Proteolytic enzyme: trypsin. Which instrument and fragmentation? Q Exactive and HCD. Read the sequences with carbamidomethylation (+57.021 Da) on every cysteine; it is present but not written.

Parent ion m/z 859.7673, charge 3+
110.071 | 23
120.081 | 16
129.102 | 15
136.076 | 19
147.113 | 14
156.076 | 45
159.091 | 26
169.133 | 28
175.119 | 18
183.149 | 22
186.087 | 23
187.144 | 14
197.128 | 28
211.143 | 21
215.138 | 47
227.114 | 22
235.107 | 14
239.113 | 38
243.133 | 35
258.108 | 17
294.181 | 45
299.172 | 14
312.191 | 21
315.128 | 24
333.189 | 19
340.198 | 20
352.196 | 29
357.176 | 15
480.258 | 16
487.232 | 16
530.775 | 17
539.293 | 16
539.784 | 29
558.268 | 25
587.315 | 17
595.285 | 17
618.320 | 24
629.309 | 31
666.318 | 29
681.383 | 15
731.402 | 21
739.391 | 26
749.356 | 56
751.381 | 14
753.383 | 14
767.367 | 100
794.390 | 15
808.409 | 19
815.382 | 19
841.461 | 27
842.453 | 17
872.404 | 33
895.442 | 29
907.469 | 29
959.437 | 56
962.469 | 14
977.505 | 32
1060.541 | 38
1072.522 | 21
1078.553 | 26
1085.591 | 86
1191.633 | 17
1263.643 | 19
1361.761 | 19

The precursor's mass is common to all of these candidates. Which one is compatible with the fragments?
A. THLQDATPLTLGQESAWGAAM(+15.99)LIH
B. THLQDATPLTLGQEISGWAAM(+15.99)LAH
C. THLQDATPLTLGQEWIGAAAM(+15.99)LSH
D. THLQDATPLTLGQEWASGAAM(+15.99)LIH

It's B: THLQDATPLTLGQEISGWAAM(+15.99)LAH.

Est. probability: 99%
Peak identities: [(110.071, "immonium H"), (156.076, "y1"), (159.091, "immonium W"), (183.149, "int PL-CO"), (186.087, "int GQ"), (187.144, "int LT-CO"), (197.128, "int LT-H2O"), (211.143, "int PL"), (215.138, "int LT"), (227.114, "y2"), (239.113, "b2"), (243.133, "int EI"), (258.108, "int QE"), (294.181, "int TPL-H2O"), (299.172, "int LGQ"), (312.191, "int TPL"), (315.128, "int QDA"), (340.198, "y3"), (352.196, "b3"), (357.176, "int LQD"), (480.258, "b4"), (487.232, "y4"), (530.775, "b10-H2O^2+"), (539.784, "b10^2+"), (558.268, "y5"), (587.315, "b11-H2O^2+"), (595.285, "b5"), (629.309, "y6"), (666.318, "b6"), (749.356, "b7-H2O"), (753.383, "b14^2+"), (767.367, "b7"), (808.409, "y8-CH4SO"), (815.382, "y7"), (872.404, "y8"), (895.442, "y9-CH4SO"), (959.437, "y9"), (977.505, "b9"), (1060.541, "b10-H2O"), (1072.522, "y10"), (1078.553, "b10"), (1191.633, "b11")]